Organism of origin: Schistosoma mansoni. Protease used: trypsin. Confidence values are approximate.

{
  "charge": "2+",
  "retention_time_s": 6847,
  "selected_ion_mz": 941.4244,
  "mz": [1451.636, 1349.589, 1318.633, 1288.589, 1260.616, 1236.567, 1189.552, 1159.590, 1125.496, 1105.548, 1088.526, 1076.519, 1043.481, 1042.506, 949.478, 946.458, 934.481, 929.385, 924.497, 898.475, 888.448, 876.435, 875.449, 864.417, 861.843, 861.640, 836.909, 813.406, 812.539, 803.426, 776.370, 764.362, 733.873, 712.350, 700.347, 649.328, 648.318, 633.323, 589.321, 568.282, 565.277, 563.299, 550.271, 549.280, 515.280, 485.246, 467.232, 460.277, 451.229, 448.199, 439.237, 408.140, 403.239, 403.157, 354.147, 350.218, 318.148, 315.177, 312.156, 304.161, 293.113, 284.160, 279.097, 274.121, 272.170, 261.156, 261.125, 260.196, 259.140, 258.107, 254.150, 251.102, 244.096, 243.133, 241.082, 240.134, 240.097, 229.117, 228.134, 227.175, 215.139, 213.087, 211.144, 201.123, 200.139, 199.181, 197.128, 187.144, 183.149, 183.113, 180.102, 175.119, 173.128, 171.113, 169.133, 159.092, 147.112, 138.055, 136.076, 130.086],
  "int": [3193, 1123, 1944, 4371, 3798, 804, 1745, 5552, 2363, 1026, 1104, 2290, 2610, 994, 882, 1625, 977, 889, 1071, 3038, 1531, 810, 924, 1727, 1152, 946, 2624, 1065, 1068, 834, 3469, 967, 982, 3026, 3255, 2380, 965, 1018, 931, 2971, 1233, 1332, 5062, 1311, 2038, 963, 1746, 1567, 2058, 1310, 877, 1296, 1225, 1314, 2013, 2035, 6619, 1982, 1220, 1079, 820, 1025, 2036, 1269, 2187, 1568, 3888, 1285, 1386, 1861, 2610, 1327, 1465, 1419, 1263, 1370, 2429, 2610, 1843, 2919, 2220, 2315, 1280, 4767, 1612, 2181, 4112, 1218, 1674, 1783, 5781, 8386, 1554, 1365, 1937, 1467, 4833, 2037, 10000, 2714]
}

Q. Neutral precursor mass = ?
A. 1880.834 Da, obtained as 2 × (m/z − 1.00728).

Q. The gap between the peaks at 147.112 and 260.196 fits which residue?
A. Gap: 113.084 | Match: leucine or isoleucine (L/I) | Residue mass: 113.084

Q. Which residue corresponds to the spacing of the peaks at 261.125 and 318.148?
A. The interval measures 57.023 and matches glycine (G), residue mass 57.021.

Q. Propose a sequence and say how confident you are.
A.
1. LM[Oxidation]GLYYDNGSYEEALK (confidence 90%)

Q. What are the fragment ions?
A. 130.086 = y1-17, 136.076 = immonium Y, 147.112 = y1, 197.128 = b2-64, 254.150 = b3-64, 260.196 = y2, 261.125 = b2, 318.148 = b3, 460.277 = y4, 589.321 = y5, 1125.496 = y10, 1288.589 = y11, 1451.636 = y12

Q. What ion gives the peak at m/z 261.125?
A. The ion b2 accounts for m/z 261.125: the first 2 residues (LM), charge 1+.

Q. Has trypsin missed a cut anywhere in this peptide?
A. Missed sites: 0.

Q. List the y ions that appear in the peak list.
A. y1, y2, y4, y5, y10, y11 and y12.